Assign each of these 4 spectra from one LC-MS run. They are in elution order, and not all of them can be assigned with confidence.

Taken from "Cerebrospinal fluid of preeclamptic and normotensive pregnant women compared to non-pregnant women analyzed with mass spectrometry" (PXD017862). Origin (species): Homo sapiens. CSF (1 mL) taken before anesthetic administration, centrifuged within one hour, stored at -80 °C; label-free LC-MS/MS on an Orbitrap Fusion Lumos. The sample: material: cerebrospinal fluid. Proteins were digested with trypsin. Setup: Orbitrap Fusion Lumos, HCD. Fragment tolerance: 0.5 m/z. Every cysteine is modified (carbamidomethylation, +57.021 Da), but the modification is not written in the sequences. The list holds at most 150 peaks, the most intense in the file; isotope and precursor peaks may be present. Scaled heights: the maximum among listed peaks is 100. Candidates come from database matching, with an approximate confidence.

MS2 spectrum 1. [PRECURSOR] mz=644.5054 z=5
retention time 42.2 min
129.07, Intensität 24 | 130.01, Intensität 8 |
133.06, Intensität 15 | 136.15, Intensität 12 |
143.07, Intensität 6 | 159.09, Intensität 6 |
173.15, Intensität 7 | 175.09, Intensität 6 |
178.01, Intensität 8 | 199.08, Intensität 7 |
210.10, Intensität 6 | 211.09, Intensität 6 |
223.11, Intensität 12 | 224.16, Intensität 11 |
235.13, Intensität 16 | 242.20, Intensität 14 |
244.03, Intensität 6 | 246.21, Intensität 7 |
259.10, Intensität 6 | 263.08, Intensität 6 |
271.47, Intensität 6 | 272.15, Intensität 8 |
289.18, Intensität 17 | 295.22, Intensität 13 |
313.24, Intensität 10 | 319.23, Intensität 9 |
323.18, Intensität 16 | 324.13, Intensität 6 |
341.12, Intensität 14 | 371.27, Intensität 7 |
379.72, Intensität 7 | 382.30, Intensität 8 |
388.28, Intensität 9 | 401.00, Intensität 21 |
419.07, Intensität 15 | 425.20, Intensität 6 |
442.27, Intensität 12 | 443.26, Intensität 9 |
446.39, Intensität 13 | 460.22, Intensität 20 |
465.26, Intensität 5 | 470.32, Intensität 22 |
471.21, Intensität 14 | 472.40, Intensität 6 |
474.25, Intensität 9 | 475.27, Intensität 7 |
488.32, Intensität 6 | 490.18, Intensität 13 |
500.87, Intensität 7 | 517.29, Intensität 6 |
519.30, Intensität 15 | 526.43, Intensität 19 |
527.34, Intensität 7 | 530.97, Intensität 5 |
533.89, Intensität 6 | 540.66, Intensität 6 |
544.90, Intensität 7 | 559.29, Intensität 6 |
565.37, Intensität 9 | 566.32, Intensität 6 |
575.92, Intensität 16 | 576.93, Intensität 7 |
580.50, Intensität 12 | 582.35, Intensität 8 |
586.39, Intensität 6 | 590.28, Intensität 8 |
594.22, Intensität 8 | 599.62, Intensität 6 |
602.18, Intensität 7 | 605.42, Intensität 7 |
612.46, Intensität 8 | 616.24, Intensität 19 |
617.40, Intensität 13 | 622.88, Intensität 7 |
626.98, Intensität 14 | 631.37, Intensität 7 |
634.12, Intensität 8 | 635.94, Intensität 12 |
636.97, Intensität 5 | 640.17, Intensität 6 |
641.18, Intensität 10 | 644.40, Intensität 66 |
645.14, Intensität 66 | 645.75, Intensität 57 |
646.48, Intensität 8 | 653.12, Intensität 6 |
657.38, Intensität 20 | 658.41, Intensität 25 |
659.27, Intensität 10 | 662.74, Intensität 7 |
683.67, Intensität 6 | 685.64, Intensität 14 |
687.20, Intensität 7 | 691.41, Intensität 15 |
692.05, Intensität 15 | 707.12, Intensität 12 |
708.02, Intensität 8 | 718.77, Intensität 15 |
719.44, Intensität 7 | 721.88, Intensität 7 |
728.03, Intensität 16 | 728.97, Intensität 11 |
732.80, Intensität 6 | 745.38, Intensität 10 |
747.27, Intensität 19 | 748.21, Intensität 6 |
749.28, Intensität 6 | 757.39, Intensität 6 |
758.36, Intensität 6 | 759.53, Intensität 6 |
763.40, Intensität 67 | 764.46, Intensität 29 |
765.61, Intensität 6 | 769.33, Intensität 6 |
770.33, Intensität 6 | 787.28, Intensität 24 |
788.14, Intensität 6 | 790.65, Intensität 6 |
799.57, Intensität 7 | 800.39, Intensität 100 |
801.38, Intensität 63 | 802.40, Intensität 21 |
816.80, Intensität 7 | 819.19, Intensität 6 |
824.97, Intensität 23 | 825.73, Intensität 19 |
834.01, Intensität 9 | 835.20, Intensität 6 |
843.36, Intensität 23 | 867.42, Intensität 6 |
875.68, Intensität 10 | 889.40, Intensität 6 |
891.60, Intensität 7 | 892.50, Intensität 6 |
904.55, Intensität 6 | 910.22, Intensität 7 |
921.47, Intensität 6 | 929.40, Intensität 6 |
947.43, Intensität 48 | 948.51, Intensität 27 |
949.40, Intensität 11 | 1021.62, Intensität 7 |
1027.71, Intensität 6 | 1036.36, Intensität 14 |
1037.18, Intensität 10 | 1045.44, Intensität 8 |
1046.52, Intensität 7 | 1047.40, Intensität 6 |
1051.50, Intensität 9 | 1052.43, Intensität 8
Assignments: none
Sequences that fit: unassigned

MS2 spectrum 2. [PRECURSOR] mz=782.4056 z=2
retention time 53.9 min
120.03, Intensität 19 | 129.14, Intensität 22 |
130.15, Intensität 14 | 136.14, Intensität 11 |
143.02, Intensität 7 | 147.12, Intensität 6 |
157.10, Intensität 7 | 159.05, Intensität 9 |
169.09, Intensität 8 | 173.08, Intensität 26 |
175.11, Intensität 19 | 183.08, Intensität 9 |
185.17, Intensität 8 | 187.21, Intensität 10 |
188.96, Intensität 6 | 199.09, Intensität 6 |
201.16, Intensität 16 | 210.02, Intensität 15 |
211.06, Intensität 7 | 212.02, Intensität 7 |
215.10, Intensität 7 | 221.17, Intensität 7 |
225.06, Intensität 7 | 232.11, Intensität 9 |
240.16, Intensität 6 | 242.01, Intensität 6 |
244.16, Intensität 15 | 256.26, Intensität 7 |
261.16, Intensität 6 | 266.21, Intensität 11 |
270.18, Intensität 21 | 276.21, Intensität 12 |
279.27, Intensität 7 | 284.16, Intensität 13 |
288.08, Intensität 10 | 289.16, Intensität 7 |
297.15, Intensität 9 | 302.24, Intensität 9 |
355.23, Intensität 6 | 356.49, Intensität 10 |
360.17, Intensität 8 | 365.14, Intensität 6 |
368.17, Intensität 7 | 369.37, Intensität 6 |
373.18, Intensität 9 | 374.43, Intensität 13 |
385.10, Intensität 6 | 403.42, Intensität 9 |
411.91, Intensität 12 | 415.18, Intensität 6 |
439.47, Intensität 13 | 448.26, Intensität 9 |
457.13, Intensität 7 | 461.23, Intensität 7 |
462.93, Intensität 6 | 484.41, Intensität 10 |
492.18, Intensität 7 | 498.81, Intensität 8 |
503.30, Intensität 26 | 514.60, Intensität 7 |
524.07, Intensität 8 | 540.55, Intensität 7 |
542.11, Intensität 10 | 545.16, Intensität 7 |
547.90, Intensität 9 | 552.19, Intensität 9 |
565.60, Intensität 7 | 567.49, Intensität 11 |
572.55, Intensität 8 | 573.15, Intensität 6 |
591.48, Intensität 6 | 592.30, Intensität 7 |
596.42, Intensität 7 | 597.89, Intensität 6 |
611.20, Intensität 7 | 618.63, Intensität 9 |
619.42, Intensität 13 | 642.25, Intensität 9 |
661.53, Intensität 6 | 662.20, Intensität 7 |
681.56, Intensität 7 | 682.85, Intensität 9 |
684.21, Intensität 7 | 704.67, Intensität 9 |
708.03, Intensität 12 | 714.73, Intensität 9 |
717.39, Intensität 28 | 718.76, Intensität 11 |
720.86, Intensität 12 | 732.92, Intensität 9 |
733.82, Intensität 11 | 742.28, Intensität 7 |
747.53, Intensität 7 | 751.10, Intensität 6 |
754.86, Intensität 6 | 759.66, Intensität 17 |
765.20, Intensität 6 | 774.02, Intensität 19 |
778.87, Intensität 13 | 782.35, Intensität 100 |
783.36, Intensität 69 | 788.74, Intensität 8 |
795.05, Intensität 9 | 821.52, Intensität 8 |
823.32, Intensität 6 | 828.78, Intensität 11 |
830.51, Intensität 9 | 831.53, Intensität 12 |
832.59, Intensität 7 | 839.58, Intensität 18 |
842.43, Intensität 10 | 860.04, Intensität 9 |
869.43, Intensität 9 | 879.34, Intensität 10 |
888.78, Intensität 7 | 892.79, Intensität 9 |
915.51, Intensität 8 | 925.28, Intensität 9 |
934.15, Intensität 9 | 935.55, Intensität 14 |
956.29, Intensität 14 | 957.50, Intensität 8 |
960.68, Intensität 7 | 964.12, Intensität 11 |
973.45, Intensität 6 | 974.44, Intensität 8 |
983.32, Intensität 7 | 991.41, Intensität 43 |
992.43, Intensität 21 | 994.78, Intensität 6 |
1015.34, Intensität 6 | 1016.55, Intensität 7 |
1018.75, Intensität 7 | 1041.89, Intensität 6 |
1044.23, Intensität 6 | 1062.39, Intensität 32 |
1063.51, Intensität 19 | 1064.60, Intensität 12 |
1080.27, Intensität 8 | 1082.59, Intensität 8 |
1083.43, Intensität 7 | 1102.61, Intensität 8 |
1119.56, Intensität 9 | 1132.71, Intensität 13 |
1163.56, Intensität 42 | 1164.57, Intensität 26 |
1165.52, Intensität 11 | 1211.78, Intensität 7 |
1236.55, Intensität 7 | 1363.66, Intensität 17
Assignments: none
Sequences that fit: unidentified

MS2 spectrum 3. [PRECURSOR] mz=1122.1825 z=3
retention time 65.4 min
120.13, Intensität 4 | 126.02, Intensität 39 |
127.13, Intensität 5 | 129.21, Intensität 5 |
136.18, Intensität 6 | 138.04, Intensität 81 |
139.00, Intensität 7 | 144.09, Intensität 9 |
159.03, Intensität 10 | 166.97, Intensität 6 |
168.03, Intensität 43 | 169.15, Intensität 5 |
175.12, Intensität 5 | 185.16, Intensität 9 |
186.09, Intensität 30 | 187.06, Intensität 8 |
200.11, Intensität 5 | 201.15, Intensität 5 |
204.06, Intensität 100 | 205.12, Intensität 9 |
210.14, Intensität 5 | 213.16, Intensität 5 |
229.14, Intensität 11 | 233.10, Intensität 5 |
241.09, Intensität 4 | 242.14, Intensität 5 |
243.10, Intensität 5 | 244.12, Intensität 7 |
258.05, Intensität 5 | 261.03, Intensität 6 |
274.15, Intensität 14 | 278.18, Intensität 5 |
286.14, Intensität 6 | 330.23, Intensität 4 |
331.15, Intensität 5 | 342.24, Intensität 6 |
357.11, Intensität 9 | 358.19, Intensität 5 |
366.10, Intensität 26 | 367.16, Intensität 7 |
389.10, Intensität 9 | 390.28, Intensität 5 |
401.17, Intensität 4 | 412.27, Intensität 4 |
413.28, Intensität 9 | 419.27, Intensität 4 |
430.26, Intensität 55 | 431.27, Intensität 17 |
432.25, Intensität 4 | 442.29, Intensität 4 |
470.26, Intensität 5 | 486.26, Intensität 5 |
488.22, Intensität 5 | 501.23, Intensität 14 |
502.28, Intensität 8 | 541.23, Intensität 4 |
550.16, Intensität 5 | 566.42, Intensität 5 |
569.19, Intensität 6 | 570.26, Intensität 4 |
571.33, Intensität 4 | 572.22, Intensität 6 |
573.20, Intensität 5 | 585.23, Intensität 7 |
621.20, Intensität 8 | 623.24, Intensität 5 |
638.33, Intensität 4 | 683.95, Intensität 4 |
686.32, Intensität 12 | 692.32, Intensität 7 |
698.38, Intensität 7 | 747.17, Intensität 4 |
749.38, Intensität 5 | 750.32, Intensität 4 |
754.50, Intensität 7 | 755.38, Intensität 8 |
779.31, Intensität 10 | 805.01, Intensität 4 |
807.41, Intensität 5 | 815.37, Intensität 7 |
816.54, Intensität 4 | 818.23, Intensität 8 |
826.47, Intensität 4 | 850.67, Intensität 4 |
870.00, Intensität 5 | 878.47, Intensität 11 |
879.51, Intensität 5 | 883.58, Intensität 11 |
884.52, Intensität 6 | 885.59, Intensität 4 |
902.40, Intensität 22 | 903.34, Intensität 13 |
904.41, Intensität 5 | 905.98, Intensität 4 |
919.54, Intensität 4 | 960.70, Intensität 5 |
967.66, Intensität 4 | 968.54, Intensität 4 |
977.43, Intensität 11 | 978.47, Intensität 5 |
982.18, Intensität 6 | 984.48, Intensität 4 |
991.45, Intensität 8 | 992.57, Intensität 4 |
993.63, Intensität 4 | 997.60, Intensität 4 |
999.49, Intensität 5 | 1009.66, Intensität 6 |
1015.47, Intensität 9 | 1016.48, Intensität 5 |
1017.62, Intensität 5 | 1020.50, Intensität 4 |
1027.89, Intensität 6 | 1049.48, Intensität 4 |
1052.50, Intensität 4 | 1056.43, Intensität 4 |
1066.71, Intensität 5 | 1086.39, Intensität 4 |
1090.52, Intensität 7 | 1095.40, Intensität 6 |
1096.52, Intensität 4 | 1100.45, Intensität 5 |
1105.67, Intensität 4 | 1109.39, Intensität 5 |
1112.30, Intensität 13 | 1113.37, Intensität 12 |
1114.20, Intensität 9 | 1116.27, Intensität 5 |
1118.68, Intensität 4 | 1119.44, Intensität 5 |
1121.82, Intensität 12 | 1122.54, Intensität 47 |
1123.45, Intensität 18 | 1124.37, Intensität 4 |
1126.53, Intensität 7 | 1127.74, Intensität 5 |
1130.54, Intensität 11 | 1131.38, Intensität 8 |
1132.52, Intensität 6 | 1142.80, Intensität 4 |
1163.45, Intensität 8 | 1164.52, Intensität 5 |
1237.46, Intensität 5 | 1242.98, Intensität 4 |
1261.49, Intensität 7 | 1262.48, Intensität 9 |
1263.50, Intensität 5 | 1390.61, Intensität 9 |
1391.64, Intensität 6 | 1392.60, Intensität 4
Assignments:
| m/z | ion |
|---|---|
| 175.12 | y1 |
| 430.26 | y4 |
| 501.23 | y5 |
| 572.22 | y6 |
| 686.32 | y7 |
| 815.37 | y8 |
| 902.40 | y9 |
| 1015.47 | y10 |
| 1130.54 | y11 |
| 1261.49 | y12 |
| 1390.61 | y13 |
| 229.14 | b2 |
| 342.24 | b3 |
| 470.26 | b4 |
| 585.23 | b5 |
| 698.38 | b6 |
| 413.28 | y4-NH3 |
| 120.13 | Imm-F |
| 431.27 | y4 isotope |
| 903.34 | y9 isotope |
| 1016.48 | y10 isotope |
| 1131.38 | y11 isotope |
| 1391.64 | y13 isotope |
Sequences that fit:
- VEIQDINDNAPSFSSDQIEMDISENAAPGTR selected as M+1: probable, 95%
Backbone bonds with an ion: 16 of 30

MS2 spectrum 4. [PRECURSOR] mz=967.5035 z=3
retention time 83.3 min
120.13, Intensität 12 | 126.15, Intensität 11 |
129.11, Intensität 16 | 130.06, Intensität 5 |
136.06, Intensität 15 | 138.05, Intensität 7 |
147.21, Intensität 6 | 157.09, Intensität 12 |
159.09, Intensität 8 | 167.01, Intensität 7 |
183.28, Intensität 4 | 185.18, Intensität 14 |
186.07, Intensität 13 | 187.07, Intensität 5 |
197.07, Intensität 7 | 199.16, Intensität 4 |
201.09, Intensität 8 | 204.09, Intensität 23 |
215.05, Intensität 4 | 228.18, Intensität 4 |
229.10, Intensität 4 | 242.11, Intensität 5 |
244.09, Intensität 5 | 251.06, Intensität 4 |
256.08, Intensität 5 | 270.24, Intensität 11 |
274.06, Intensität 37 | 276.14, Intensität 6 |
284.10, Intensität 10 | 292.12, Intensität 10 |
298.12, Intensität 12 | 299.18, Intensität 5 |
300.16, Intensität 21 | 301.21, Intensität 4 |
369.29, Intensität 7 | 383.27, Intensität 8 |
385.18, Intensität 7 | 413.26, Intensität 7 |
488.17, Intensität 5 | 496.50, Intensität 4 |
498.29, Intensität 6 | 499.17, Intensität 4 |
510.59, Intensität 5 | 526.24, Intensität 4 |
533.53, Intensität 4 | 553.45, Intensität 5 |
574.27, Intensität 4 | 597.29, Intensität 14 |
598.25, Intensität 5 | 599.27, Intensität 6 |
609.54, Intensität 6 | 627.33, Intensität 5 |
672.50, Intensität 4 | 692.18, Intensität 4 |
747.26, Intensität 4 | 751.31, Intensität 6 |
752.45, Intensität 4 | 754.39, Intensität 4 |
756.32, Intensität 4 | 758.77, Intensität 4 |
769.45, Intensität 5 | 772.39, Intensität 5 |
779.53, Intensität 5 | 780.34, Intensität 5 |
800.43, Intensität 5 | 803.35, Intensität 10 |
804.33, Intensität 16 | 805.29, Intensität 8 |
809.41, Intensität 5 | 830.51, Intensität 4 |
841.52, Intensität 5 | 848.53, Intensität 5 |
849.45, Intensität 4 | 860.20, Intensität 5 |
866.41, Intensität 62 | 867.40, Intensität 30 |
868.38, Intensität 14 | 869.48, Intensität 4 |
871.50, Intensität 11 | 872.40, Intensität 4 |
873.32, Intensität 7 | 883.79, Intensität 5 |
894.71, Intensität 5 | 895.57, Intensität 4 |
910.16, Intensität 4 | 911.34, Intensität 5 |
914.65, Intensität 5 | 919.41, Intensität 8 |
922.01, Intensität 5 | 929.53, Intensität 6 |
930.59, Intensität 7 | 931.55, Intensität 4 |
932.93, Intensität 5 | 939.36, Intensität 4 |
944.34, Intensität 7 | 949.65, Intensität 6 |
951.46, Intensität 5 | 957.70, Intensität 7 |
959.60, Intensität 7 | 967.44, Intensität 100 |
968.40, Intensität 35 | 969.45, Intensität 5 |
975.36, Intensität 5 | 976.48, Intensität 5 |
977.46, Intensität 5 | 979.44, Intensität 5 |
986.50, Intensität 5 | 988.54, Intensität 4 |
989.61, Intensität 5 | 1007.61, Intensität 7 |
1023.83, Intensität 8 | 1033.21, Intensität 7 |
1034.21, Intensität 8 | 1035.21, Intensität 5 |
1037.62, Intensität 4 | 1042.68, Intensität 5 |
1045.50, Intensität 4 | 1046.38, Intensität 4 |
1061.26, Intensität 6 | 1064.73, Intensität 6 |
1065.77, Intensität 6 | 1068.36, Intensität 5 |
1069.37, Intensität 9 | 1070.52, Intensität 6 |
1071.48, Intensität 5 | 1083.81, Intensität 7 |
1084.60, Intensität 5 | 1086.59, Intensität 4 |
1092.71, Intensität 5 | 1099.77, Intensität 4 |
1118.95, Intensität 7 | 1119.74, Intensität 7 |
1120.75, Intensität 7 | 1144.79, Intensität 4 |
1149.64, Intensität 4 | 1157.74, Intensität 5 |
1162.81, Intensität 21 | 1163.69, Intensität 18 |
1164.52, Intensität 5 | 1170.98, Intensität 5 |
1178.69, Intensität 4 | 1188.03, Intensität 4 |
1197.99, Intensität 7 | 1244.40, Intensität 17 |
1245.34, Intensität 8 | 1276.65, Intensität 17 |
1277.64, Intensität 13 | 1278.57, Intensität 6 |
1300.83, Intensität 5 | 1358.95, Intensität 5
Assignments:
| m/z | ion |
|---|---|
| 147.21 | y1 |
| 488.17 | y4 |
| 800.43 | y7 |
| 1042.68 | y9 |
| 976.48 | y17^2+ |
| 1034.21 | y18^2+ |
| 1083.81 | y19^2+ |
| 1118.95 | y20^2+ |
| 1162.81 | y21^2+ |
| 1244.40 | y22^2+ |
| 1300.83 | y23^2+ |
| 185.18 | b2 |
| 300.16 | b3 |
| 413.26 | b4 |
| 129.11 | y1-H2O |
| 1045.50 | b10-H2O |
| 157.09 | a2 |
| 136.06 | Imm-Y |
Sequences that fit:
- ALDIYSAVDDASHEKELIEALQEVLK selected as M+1: secure, 99%
Backbone bonds with an ion: 12 of 25